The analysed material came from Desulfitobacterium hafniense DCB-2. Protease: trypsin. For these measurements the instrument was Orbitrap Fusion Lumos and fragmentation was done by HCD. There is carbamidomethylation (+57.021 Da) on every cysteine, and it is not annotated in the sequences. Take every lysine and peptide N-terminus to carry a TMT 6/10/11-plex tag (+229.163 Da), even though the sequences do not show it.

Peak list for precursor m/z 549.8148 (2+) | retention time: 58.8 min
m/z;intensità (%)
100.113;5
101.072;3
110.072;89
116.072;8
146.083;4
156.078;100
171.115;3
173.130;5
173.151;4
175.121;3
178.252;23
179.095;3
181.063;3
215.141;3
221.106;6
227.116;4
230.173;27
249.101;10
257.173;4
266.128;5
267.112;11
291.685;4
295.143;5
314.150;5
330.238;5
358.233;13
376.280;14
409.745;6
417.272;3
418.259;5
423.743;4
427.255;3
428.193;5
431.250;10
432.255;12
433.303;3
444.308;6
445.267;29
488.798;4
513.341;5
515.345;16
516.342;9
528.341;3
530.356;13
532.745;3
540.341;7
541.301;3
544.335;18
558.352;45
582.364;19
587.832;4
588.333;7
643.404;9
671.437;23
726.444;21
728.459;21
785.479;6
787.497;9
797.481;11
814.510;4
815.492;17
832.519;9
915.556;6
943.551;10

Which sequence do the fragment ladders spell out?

The precursor ion (m/z 549.8148, charge 2+) has a neutral mass of 1097.615 Da.

The b ions, taken from the N-terminus, build up from a proton (1.007):
b1 358.233: +357.226 = Q with the terminal +229.16
b2 445.267: +87.034 = S
b3 558.352: +113.085 = L/I
b4 671.437: +113.085 = L/I
b5 728.459: +57.022 = G
b6 815.492: +87.033 = S
b7 943.551: +128.059 = Q
Step from the last b ion to MH+ less water: 137.06 = H

QSIIGSQH, calculated mass 1097.603 Da, is the peptide that was matched. Caveat: nothing in these steps tells L from I.

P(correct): 99%
Annotation: imm Q at 101.072; imm H at 110.072; y(1) at 156.078; IG internal at 171.115; intact tag at 230.173; y(2)-H2O at 266.128; y(2)-NH3 at 267.112; a(1) at 330.238; b(1) at 358.233; a(2) at 417.272; b(2)-H2O at 427.255; y(4) at 428.193; b(2) at 445.267; a(3) at 530.356; b(3)-H2O at 540.341; prec-NH3++ at 541.301; b(3) at 558.352; b(4) at 671.437; b(5) at 728.459; a(6) at 787.497; b(6)-H2O at 797.481; b(6) at 815.492; a(7) at 915.556; b(7) at 943.551